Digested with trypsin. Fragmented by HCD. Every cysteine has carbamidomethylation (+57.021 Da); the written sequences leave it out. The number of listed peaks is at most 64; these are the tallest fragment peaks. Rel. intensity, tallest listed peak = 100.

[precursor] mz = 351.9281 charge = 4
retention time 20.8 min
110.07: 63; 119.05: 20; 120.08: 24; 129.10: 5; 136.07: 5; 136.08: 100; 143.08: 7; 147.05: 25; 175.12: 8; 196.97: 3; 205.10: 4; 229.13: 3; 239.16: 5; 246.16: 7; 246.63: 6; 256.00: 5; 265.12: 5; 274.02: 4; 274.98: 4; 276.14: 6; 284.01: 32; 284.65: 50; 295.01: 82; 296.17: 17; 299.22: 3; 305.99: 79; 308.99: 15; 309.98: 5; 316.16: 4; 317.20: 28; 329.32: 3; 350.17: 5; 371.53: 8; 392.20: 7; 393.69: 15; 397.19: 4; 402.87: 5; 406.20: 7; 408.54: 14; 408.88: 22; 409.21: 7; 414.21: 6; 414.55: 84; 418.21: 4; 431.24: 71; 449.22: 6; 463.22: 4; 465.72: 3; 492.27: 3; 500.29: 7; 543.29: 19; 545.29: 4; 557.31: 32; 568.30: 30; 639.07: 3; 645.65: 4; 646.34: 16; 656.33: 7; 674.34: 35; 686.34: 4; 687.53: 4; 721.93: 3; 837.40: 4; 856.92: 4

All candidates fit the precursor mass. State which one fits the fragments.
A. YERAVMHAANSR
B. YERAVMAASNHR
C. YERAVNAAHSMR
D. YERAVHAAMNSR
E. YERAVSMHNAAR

E, sequence YERAVSMHNAAR.

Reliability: 99%
Ion assignments: 175.12 = y1 | 246.16 = y2 | 317.20 = y3 | 431.24 = y4 | 568.30 = y5 | 284.65 = y5 2+ | 350.17 = y6 2+ | 393.69 = y7 2+ | 371.53 = y10 3+ | 414.55 = y11 3+ | 449.22 = b3 | 837.40 = b7 | 229.13 = y2-NH3 | 414.21 = y4-NH3 | 276.14 = y5-NH3 2+ | 265.12 = a2 | 143.08 = int AA | 110.07 = H immonium | 136.08 = Y immonium